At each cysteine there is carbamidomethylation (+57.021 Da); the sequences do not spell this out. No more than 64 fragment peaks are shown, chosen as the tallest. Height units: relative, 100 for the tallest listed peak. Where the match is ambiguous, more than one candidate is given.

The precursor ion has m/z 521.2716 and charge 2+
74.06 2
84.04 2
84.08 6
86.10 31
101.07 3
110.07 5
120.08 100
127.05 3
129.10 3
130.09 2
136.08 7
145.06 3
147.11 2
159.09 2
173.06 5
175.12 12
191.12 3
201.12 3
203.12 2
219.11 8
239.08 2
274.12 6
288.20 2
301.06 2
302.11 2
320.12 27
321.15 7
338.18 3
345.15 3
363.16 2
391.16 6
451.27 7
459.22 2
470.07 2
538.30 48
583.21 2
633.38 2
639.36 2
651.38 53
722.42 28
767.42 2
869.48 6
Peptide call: GDFAISLYR (very high, 99%)
Elemental formula: C48H72N12O14; Mass error: -0.4 ppm; Neutral mass: 1040.529 Da; Cleavage: one end was not made by the enzyme; Order not shown by the fragments: G1-D2
Peak labels: 86.10: imm L/I, 120.08: imm F, 136.08: imm Y, 145.06: a2, 173.06: b2, 175.12: y1, 191.12: FA-CO internal, 201.12: IS internal, 219.11: FA internal, 302.11: b3-H2O, 320.12: b3, 321.15: y2-NH3, 338.18: y2, 363.16: a4, 391.16: b4, 451.27: y3, 538.30: y4, 633.38: y5-H2O, 651.38: y5, 722.42: y6

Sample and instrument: The enzyme used for digestion was trypsin. Data were collected on Q Exactive Plus.